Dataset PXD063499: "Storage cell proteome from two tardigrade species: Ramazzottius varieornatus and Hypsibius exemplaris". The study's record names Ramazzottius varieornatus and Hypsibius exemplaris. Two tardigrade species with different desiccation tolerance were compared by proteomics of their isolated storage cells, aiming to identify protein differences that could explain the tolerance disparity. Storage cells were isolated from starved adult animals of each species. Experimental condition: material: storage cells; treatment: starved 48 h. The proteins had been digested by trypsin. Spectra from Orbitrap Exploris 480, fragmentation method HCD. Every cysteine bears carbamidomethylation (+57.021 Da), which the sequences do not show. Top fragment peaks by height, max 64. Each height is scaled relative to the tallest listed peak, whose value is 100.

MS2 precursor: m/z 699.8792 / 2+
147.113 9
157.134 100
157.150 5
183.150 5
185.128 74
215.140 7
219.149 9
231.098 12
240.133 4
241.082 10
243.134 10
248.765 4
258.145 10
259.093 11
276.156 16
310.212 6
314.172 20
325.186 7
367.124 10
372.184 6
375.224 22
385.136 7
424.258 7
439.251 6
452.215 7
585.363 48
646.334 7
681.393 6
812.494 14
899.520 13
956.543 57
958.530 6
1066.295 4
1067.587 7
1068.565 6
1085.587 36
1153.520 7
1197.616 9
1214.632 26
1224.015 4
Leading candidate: ALEEGSINPIVEK, 99%
Modified residues: none
Calculated monoisotopic mass: 1397.7402 Da
Precursor mass error: +2.6 ppm
Protein: Quinone oxidoreductase (BV898_05089, A0A1W0X0P3)
Location: 288-300
Taxon: Hypsibius exemplaris
Precursor neutral mass: 1397.744 Da
Residues the ladder does not order: A1-L2, I7-N8, P9-I10
Annotation: 147.113: y1 | 157.134: a2 | 185.128: b2 | 215.140: LE-CO internal | 231.098: EE-CO internal | 241.082: EE-H2O internal | 243.134: LE internal | 258.145: y2-H2O | 259.093: EE internal | 276.156: y2 | 310.212: PIV internal | 314.172: b3 | 325.186: INP internal | 375.224: y3 | 424.258: NPIV internal | 585.363: y5 | 681.393: y6-H2O | 812.494: y7 | 899.520: y8 | 956.543: y9 | 1068.565: y10-NH3 | 1085.587: y10 | 1214.632: y11